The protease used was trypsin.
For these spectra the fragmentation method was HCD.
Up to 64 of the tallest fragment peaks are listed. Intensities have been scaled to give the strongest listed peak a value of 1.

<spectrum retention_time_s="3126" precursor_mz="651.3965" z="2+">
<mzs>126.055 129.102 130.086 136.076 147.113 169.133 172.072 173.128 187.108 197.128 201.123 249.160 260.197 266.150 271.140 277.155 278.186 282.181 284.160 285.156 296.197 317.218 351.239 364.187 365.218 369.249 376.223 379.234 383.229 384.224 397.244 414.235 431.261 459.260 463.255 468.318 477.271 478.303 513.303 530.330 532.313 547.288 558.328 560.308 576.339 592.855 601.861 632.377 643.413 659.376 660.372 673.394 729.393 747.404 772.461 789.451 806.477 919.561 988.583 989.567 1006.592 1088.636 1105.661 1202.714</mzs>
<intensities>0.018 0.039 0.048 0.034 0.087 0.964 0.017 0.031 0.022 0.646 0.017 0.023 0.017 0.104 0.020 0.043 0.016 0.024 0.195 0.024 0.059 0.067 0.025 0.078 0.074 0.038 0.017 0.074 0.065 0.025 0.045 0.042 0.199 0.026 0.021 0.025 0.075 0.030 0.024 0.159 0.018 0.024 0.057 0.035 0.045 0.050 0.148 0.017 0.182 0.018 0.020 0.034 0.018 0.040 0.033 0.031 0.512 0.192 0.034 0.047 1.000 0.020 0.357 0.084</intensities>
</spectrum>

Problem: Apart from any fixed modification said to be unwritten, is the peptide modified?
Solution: Modifications to report: none.

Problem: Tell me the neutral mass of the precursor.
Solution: 1300.778 Da, i.e. (m/z − 1.00728) × 2.

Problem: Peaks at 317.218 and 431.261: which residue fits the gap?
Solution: A gap of 114.043 fits asparagine (N), residue mass 114.043.

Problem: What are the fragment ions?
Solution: y1 +K (147.113), y2 +I (260.197), y3 +G (317.218), y4 +N (431.261), y5 +V (530.330), y6 +L (643.413), y7 +Y (806.477), y8 +I (919.561), y9 +S (1006.592), y10 +V (1105.661), y11 +P (1202.714), y11^2 (601.861), b2 +VP (197.128), b3 +V (296.197), b4 +S (383.229), b6 +IY (659.376), b7 +L (772.461), y1-H2O (129.102), y1-NH3 (130.086), y4-NH3 (414.235), y5-NH3 (513.303), y7-NH3 (789.451), y9-H2O (988.583), y9-NH3 (989.567), y10-NH3 (1088.636), y11-H2O^2 (592.855), b3-H2O (278.186), b4-H2O (365.218), b5-H2O (478.303), a2 (169.133), internal NG (172.072), internal SI-CO (173.128), internal VS (187.108), internal SI (201.123), internal IY-CO (249.160), internal PVS-H2O (266.150), internal VNG (271.140), internal IY (277.155), internal PVS (284.160), internal NGI (285.156), internal SIY (364.187), internal YLV (376.223), internal LVNG (384.224), internal PVSI (397.244), internal VSIY (463.255), internal SIYL (477.271), internal PVSIY (560.308), internal PVSIYL (673.394), imm Y (136.076)

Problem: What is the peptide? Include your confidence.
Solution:
#1 VPVSIYLVNGIK (very strong, 99%)

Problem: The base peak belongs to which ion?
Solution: m/z 1006.592 = y9; the last 9 residues (SIYLVNGIK), charge 1+.

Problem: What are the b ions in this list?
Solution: b2, b3, b4, b6 and b7.

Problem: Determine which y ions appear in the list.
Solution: y1, y2, y3, y4, y5, y6, y7, y8, y9, y10 and y11.

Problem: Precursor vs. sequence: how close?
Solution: Against the calculated m/z of 651.3950, the error is +2.3 ppm.